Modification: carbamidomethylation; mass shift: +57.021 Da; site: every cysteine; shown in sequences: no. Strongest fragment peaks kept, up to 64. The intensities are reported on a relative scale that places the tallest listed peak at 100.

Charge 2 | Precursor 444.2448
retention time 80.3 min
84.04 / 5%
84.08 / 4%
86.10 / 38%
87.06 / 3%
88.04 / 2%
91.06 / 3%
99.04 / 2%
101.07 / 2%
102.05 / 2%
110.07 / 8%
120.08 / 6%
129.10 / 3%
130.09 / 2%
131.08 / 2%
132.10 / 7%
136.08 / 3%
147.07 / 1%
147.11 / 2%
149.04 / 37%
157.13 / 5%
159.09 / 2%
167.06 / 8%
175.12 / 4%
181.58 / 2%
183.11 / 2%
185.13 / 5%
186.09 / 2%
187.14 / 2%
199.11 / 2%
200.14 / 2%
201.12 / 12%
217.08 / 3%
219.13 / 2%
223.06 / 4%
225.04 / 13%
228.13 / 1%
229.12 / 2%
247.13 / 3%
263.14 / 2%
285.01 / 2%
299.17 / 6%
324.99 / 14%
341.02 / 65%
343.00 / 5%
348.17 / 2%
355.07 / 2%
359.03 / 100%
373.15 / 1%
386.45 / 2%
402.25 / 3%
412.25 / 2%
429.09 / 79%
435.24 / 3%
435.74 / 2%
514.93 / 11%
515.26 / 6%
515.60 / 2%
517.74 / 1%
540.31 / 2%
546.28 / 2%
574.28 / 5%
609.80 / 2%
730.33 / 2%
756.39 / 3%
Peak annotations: 84.04 is imm Q-NH3 | 86.10 is imm L/I | 87.06 is imm N | 88.04 is imm D | 101.07 is imm Q | 132.10 is y1 | 157.13 is a2 | 185.13 is b2 | 229.12 is y2-H2O | 247.13 is y2 | 299.17 is b3 | 348.17 is y3 | 412.25 is b4 | 435.24 is prec-H2O++ | 540.31 is b5 | 756.39 is b7
Best match: IANLQTDL
Est. probability: 80%

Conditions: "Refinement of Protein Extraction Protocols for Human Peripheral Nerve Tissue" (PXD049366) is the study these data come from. The sample was taken from Homo sapiens. Recorded for this sample: material: sural nerve tissue, fresh frozen; extract: RIPA buffer then 8 M urea, Bullet Blender; dose: 4700 µg tissue. The enzyme used for digestion was trypsin. Peptides were fragmented with HCD and the spectra were recorded on Orbitrap Eclipse.